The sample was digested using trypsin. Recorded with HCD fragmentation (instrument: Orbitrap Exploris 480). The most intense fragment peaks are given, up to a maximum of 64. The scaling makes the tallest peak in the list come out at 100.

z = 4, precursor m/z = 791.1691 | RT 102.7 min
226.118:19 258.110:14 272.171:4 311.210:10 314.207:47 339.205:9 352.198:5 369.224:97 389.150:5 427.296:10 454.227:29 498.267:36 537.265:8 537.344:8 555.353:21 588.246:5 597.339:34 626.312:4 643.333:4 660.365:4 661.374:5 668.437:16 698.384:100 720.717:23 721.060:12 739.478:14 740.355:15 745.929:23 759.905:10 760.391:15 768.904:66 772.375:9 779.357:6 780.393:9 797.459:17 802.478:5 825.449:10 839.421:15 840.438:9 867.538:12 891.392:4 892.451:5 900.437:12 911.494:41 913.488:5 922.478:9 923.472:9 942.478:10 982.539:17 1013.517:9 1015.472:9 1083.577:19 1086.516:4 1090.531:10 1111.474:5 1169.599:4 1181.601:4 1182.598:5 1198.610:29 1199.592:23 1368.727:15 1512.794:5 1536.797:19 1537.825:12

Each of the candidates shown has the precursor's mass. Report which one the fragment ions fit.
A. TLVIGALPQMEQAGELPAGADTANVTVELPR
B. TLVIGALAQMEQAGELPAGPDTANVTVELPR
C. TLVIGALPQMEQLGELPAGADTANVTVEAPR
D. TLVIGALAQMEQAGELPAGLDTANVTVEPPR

Which one? D, TLVIGALAQMEQAGELPAGLDTANVTVEPPR. How many b and y ions match? 6 for A, 12 for B, 5 for C and 21 for D.

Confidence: 99%
Fragment matches:
- 226.12: internal PAG
- 258.11: internal EQ
- 272.17: y2
- 314.21: b3
- 339.21: internal LPAG
- 352.20: y3-NH3
- 369.22: y3
- 389.15: internal QME
- 427.30: b4
- 498.27: y4
- 537.34: b6-H2O
- 555.35: b6
- 597.34: y5
- 668.44: b7
- 698.38: y6
- 739.48: b8
- 759.91: y15-H2O 2+
- 760.39: y15-NH3 2+
- 768.90: y15 2+
- 797.46: y7
- 825.45: y16 2+
- 867.54: b9
- 911.49: y8
- 982.54: y9
- 1083.58: y10
- 1181.60: y11-NH3
- 1182.60: y11-NH3 isotope
- 1198.61: y11
- 1368.73: y13
- 1512.79: b15
- 1536.80: y15